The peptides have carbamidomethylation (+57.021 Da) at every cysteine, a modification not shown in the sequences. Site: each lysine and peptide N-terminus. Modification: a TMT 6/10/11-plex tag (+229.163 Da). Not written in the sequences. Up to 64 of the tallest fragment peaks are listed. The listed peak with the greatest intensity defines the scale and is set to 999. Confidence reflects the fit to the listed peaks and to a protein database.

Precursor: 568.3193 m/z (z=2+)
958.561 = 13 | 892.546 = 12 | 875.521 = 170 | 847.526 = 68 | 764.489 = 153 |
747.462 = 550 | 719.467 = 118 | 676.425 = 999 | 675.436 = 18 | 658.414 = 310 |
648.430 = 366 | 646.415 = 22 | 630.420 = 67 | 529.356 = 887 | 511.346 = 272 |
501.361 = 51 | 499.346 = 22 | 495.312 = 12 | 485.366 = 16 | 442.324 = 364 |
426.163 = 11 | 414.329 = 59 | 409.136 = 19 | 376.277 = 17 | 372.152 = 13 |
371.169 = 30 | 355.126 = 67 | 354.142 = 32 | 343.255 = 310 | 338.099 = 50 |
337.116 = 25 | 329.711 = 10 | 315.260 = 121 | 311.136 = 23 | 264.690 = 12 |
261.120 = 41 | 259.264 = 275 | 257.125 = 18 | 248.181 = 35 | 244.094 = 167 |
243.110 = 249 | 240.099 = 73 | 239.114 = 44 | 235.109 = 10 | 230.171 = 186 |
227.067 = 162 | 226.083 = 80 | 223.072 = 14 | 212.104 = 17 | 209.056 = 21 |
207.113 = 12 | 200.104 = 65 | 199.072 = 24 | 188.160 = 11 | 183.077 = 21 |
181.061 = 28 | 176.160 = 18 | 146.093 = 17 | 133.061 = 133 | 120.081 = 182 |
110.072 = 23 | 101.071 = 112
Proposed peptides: {"LVSFAQQN": 0.99}
Modifications: only the fixed ones | Calculated monoisotopic mass: 1134.6236 Da | Mass error: +0.4 ppm | Share of listed intensity explained: 80% | Bond coverage: 7 of 7 | Source protein: Small, acid-soluble spore protein 2 (P84584) | Location: 58-65 | Species: Bacillus subtilis | Termini: one end was not made by the enzyme | Residues the ladder does not order: none
Matched peaks:
958.561 = 13 "?" | 892.546 = 12 "?" | 875.521 = 170 "b6" | 847.526 = 68 "a6" | 764.489 = 153 "?" |
747.462 = 550 "b5" | 719.467 = 118 "a5" | 676.425 = 999 "b4" | 675.436 = 18 "?" | 658.414 = 310 "b4-H2O" |
648.430 = 366 "a4" | 646.415 = 22 "?" | 630.420 = 67 "?" | 529.356 = 887 "b3" | 511.346 = 272 "b3-H2O" |
501.361 = 51 "a3" | 499.346 = 22 "?" | 495.312 = 12 "?" | 485.366 = 16 "?" | 442.324 = 364 "b2" |
426.163 = 11 "?" | 414.329 = 59 "a2" | 409.136 = 19 "?" | 376.277 = 17 "?" | 372.152 = 13 "y3-NH3" |
371.169 = 30 "y3-H2O" | 355.126 = 67 "?" | 354.142 = 32 "?" | 343.255 = 310 "b1" | 338.099 = 50 "?" |
337.116 = 25 "?" | 329.711 = 10 "?" | 315.260 = 121 "a1" | 311.136 = 23 "?" | 264.690 = 12 "?" |
261.120 = 41 "y2" | 259.264 = 275 "?" | 257.125 = 18 "internal-QQ" | 248.181 = 35 "?" | 244.094 = 167 "y2-NH3" |
243.110 = 249 "y2-H2O" | 240.099 = 73 "?" | 239.114 = 44 "?" | 235.109 = 10 "internal-SF" | 230.171 = 186 "cleaved tag" |
227.067 = 162 "?" | 226.083 = 80 "?" | 223.072 = 14 "?" | 212.104 = 17 "?" | 209.056 = 21 "?" |
207.113 = 12 "internal-SF-CO" | 200.104 = 65 "internal-AQ" | 199.072 = 24 "?" | 188.160 = 11 "?" | 183.077 = 21 "?" |
181.061 = 28 "?" | 176.160 = 18 "?" | 146.093 = 17 "?" | 133.061 = 133 "y1" | 120.081 = 182 "imm(F)" |
110.072 = 23 "?" | 101.071 = 112 "imm(Q)"

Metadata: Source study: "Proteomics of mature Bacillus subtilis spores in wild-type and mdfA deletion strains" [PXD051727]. The sample was sourced from Bacillus subtilis PY79. Sample conditions: strain: PY79; material: mature spores; extract: high pH reversed-phase peptide fraction; fraction: 6. Proteins were cut into peptides with trypsin. MS/MS acquired on Orbitrap Fusion.